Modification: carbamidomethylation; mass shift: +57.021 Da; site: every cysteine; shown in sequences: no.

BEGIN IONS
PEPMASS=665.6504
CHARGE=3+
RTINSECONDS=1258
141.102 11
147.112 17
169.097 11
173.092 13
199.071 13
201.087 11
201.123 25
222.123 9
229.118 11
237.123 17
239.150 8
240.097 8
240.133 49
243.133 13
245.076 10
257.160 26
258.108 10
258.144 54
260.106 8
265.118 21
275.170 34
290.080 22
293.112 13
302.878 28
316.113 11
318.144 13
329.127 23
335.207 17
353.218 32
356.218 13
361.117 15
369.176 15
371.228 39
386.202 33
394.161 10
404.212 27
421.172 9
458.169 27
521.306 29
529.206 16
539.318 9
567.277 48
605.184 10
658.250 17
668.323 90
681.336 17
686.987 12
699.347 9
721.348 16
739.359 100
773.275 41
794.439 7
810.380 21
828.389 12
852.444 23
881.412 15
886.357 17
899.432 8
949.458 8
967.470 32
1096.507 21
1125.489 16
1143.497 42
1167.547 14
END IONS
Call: EKLPACEAEDLATYEQK
Posterior probability: 0.99
Mods: only the fixed ones
Formula: C85H135N21O32S
Monoisotopic mass: 1993.9303 Da
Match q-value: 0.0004
From protein: Small ribosomal subunit protein mS27 (Mrps27, Q8BK72)
Protein positions: 363-379
Neutral mass: 1993.929 Da
Fragment ions:
* 141.102 = int. PA-CO
* 147.112 = y1
* 169.097 = int. PA
* 173.092 = int. AT
* 201.087 = int. EA
* 201.123 = int. DL-CO
* 229.118 = int. DL
* 237.123 = int. TY-CO
* 240.097 = int. EQ-H2O
* 240.133 = b2-H2O
* 245.076 = int. ED
* 257.160 = y2-H2O
* 258.108 = int. EQ
* 258.144 = b2
* 265.118 = int. TY
* 275.170 = y2
* 290.080 = int. CE
* 293.112 = int. YE
* 316.113 = int. AED
* 329.127 = int. PAC
* 353.218 = b3-H2O
* 361.117 = int. ACE
* 371.228 = b3
* 386.202 = y3-H2O
* 394.161 = int. TYE
* 404.212 = y3
* 421.172 = int. YEQ
* 458.169 = int. PACE
* 521.306 = b5-H2O
* 529.206 = int. PACEA
* 539.318 = b5
* 567.277 = y4
* 658.250 = int. PACEAE
* 668.323 = y5
* 681.336 = b6-H2O
* 699.347 = b6
* 721.348 = y6-H2O
* 739.359 = y6
* 810.380 = b7-H2O
* 828.389 = b7
* 852.444 = y7
* 881.412 = b8-H2O
* 899.432 = b8
* 949.458 = y8-H2O
* 967.470 = y8
* 1096.507 = y9
* 1125.489 = b10-H2O
* 1143.497 = b10
* 1167.547 = y10

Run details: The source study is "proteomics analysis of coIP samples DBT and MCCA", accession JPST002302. The sample is from Mus musculus. Conditions of this sample: genotype: wild type; treatment: anti-MCCA antibody pull-down. Protease used: trypsin. Data were collected with HCD fragmentation on Q Exactive.